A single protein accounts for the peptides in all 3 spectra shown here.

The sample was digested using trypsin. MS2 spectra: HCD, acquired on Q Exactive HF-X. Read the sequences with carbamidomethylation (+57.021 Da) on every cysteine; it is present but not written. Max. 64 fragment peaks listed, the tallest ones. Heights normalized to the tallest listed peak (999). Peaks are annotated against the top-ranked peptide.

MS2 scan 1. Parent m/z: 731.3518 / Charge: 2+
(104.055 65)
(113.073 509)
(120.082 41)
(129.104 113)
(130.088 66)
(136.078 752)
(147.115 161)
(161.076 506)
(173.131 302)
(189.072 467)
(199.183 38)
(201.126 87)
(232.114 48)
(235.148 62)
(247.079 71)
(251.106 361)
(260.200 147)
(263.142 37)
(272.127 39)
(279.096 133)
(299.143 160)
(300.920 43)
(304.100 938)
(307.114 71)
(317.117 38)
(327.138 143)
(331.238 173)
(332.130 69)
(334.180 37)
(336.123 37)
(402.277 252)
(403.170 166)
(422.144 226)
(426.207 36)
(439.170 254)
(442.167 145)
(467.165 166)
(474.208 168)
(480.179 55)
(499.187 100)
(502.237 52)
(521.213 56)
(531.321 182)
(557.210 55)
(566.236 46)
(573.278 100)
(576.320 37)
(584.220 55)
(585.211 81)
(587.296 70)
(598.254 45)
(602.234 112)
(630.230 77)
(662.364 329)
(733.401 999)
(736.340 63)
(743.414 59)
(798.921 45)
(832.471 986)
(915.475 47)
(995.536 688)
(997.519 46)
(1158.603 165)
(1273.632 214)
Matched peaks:
147.115,y1
260.200,y2
331.238,y3
402.277,y4
531.321,y5
662.364,y6
733.401,y7
832.471,y8
995.536,y9
1158.603,y10
1273.632,y11
189.072,b2
304.100,b3
467.165,b4
630.230,b5
129.104,y1-H2O
130.088,y1-NH3
161.076,a2
439.170,a4
602.234,a5
235.148,int. YV-CO
247.079,int. MD
263.142,int. YV
272.127,int. EAA
299.143,int. YY-CO
327.138,int. YY
332.130,int. AME
334.180,int. YVA
403.170,int. AMEA
426.207,int. YYV
442.167,int. DYY
104.055,M immonium
136.078,Y immonium
Peptide: GMDYYVAMEAALK
Reliability: 99%
Also possible: -

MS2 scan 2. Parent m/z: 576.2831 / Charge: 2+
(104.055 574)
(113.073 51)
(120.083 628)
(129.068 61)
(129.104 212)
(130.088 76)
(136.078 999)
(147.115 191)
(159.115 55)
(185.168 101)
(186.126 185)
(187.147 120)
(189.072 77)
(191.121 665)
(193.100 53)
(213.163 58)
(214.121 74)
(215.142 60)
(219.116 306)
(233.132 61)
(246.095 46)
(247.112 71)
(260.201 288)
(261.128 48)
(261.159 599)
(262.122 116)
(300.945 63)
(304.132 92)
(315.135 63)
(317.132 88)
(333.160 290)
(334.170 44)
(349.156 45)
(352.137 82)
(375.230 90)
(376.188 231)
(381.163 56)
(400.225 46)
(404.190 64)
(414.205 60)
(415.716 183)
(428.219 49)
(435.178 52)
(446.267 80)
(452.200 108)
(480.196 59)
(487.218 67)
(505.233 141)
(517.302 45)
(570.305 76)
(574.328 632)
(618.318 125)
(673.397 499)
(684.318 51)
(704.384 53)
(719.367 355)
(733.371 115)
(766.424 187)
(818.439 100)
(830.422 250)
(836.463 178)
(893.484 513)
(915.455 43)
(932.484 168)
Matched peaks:
147.115,y1
260.201,y2
570.305,y4
733.371,y5
830.422,y6
415.716,y6^2+
129.104,y1-H2O
130.088,y1-NH3
766.424,y6-CH4SO
304.132,b3-H2O
684.318,int. PYYM(ox)L
104.055,M immonium
136.078,Y immonium
Peptide: GTYPYYM(ox)LK
Reliability: 99%
Also possible: -
Probably co-isolated: AGMGYVGAADLK/2 at m/z 576.79, with b2 129.068, b4 317.132, y3 375.230, y4 446.267, b5 480.196, y5 517.302, y6 574.328, y7 673.397, y8 836.463, y9 893.484

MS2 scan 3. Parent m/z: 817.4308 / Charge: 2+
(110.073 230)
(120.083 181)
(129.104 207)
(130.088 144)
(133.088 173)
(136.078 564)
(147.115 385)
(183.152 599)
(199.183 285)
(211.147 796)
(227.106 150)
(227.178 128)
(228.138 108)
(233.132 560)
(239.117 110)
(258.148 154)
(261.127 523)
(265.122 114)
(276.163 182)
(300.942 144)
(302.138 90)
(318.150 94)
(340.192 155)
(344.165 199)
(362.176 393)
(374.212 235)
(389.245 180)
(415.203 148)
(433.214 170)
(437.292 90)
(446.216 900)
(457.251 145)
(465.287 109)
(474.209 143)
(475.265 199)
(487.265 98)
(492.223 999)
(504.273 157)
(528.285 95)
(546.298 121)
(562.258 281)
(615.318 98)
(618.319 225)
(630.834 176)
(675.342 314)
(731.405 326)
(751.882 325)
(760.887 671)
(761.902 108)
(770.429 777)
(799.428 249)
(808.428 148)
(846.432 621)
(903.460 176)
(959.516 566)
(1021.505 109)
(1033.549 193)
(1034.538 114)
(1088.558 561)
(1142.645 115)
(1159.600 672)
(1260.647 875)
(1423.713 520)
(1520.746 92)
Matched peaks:
147.115,y1
389.245,y3
504.273,y4
618.319,y5
731.405,y6
846.432,y7
959.516,y8
1088.558,y9
1159.600,y10
1260.647,y11
630.834,y11^2+
1423.713,y12
760.887,y13^2+
211.147,b2
374.212,b3
475.265,b4
546.298,b5
675.342,b6
903.460,b8
129.104,y1-H2O
130.088,y1-NH3
258.148,y2-H2O
415.203,y7-NH3^2+
751.882,y13-H2O^2+
457.251,b4-H2O
528.285,b5-H2O
183.152,a2
808.428,precursor-H2O^2+
228.138,int. LN
233.132,int. PY-CO
261.127,int. PY
265.122,int. YT
302.138,int. TAE
344.165,int. PYT-H2O
362.176,int. PYT
433.214,int. PYTA
562.258,int. PYTAE
136.078,Y immonium
Peptide: LPYTAEIDLNDLEK
Reliability: 99%
Also possible: -

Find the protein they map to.
Glutamine--fructose-6-phosphate aminotransferase [isomerizing] (glmS, A0AAW8RB48, Carnobacterium divergens).

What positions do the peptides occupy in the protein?
LPYTAEIDLNDLEK (233-246), GTYPYYMLK (247-255), GMDYYVAMEAALK (470-482).

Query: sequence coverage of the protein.
They account for 36 of the protein's 601 residues (6%).